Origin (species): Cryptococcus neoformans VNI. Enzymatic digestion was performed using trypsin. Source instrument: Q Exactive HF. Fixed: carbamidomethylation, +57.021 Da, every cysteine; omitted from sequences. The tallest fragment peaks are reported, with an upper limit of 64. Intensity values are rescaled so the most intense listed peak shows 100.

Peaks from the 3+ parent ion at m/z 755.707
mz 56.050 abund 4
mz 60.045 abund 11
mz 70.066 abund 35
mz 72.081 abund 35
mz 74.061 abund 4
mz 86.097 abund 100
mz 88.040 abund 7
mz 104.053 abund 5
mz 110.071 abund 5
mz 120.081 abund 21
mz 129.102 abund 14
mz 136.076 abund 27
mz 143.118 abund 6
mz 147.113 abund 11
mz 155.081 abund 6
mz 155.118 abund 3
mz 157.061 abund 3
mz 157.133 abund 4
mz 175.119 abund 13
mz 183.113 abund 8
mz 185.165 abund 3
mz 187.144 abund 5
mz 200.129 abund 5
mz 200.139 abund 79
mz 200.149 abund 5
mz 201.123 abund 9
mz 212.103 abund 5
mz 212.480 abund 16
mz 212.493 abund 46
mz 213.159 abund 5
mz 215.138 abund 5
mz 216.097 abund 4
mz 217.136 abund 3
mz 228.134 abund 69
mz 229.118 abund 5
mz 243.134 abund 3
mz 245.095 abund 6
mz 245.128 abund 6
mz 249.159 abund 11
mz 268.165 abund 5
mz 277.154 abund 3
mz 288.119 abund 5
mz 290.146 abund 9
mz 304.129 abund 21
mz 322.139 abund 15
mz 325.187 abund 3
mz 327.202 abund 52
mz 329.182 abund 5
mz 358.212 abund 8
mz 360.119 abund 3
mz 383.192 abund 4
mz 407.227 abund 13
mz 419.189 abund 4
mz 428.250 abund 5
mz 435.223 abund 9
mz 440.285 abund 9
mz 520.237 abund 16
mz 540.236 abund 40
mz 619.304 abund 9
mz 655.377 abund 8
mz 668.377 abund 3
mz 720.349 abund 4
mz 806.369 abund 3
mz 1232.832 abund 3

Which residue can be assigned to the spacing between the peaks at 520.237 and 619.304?
Observed 99.067, residue mass 99.068, matched to valine (V).

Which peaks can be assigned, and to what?
86.097 (immonium L/I), 200.139 (a2), 228.134 (b2), 327.202 (b3), 540.236 (y9²⁺), 72.081 (immonium V), 70.066 (immonium P), 120.081 (immonium F), 520.237 (y4), 175.119 (y1), 60.045 (immonium S), 619.304 (y5), 435.223 (internal FLSS), 440.285 (b4), 290.146 (y2), 201.123 (internal LS), 655.377 (b6), 183.113 (internal LS-H2O), 358.212 (internal PFL), 88.040 (immonium D), 245.128 (internal PF), 245.095 (internal PM[Oxidation]), 104.053 (immonium M), 428.250 (internal VLNT), 213.159 (internal IV), 329.182 (internal LNT), 216.097 (internal NT), 419.189 (y3), 74.061 (immonium T), 720.349 (y6), 360.119 (internal PM[Oxidation]D), 185.165 (internal IV-CO)

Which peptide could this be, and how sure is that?
NIVLNTPFLSSPM[Oxidation]DTVTEDR - confident

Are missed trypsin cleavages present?
None were missed.

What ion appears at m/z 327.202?
For m/z 327.202, the assignment is b3: the first 3 residues (NIV), charge 1+.